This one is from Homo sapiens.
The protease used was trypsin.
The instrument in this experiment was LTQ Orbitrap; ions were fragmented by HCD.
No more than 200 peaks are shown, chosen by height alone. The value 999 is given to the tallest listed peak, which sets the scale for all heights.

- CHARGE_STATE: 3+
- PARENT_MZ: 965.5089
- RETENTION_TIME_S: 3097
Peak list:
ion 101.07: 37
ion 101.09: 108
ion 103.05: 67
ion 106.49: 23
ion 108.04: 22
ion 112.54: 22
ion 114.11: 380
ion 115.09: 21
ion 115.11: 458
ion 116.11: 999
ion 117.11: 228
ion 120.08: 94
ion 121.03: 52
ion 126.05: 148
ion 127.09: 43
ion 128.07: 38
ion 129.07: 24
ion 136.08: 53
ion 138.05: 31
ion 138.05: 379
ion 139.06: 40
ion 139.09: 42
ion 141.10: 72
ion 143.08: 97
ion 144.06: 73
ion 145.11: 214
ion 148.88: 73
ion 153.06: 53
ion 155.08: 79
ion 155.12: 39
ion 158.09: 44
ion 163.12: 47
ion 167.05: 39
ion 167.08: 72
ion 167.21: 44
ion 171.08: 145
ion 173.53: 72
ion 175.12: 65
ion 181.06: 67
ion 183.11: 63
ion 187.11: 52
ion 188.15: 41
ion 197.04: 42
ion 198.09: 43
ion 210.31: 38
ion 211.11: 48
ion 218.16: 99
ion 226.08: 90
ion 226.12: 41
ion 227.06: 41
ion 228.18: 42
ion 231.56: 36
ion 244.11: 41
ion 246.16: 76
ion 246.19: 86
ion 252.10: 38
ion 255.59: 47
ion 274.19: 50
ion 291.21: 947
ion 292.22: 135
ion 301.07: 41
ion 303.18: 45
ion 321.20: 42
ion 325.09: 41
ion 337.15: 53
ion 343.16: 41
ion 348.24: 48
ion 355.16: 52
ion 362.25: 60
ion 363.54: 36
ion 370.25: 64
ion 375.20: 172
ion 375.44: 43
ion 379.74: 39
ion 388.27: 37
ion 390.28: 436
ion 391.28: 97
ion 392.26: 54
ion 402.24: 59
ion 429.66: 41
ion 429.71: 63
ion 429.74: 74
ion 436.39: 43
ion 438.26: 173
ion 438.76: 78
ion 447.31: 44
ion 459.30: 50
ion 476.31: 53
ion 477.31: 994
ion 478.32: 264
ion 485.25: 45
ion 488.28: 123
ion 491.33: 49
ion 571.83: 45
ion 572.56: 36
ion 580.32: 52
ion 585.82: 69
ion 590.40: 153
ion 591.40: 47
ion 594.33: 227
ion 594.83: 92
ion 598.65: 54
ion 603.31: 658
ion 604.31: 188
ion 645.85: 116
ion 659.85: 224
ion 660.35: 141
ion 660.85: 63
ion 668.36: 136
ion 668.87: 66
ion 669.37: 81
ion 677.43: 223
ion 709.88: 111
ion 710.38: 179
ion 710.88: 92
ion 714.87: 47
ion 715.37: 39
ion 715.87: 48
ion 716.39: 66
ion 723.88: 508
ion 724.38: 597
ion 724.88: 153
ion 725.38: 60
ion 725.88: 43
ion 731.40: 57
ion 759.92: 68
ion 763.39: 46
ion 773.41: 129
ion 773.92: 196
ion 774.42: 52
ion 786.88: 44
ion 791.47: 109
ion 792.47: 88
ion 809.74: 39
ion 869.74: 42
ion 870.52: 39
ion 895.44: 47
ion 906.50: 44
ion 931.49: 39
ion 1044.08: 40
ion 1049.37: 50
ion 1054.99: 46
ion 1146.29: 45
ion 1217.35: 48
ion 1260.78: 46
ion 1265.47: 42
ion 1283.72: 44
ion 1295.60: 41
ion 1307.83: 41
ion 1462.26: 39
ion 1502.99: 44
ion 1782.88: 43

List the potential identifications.
(itraq4)-TEIDK(itraq4)PSQMQVTDVQDNSISVK(itraq4)
Match probability: 0.99
Also possible: -

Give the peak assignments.
reporter ion: 116.11
y3: 477.31
y1: 291.21
b4: 603.31
b10++ isotope: 724.38
b10++: 723.88
reporter ion: 115.11
y2: 390.28
reporter ion: 114.11
y3 isotope: 478.32
reporter ion: 117.11
b8++: 594.33
b9++: 659.85
y5: 677.43
whole tag: 145.11
b11++ isotope: 773.92
b4 isotope: 604.31
b5++: 438.26
b2: 375.20
y4: 590.40
b10++ 2nd isotope: 724.88
b9++ isotope: 660.35
y1 isotope: 292.22
b11++: 773.41
b3: 488.28
y6: 791.47
a1: 218.16
y2 isotope: 391.28
b8++ isotope: 594.83
y6 isotope: 792.47
b5++ isotope: 438.76
b1: 246.16
b5-NH3++: 429.74
int K(itraq4)P: 370.25
b9++ 2nd isotope: 660.85
b10++ 3rd isotope: 725.38
int SV: 187.11
b11++ 2nd isotope: 774.42
y1-NH3: 274.19
y3-H2O: 459.30
b10-H2O++: 714.87
y4 isotope: 591.40
y7: 906.50
int DVQ: 343.16
b10-H2O++ isotope: 715.37
imm Q: 101.07

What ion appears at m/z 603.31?
m/z 603.31 is labelled b4, which refers to the first 4 residues (TEID), charge 1+.

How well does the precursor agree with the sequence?
That is an error of -0.7 ppm, since the calculated m/z is 965.5096.